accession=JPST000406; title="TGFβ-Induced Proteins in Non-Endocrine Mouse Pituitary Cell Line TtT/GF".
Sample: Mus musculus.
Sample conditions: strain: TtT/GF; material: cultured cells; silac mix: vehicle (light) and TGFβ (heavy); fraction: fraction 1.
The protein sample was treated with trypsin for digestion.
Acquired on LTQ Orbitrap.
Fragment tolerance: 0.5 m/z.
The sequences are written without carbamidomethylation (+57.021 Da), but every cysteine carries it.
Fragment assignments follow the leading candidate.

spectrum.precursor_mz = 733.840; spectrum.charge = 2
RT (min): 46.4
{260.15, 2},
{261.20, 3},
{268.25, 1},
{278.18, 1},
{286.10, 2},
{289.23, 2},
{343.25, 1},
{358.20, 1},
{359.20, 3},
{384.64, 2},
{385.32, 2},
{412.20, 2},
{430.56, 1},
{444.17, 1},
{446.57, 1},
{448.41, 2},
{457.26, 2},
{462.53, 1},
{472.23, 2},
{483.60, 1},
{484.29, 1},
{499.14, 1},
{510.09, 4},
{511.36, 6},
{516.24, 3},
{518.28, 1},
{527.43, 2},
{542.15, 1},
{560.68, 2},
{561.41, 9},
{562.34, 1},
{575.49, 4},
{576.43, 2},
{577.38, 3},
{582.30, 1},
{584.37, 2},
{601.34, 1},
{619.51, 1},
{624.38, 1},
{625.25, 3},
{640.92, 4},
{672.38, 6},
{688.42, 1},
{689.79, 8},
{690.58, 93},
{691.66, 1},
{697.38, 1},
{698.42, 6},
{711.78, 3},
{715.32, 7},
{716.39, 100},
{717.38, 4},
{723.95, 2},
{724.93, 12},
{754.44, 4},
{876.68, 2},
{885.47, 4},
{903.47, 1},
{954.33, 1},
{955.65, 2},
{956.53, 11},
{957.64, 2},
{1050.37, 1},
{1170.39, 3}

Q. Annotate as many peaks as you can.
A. y5 (625.25) | y6 (754.44) | y7 (885.47) | y8 (956.53) | y12(2+) (698.42) | b4 (412.20) | b5 (511.36) | y11-H2O(2+) (640.92) | parent-H2O(2+) (724.93) | y8 M+1 (957.64)

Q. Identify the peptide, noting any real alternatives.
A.
1. APQDVAMEDLEDK(+6.02) - near certain

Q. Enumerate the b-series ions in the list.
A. b4 and b5.

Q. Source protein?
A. Uncharacterized protein C11orf98 homolog (Q9D937), residues 110 to 122.

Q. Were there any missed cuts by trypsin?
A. No, none.

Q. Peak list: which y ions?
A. y5, y6, y7, y8 and y12.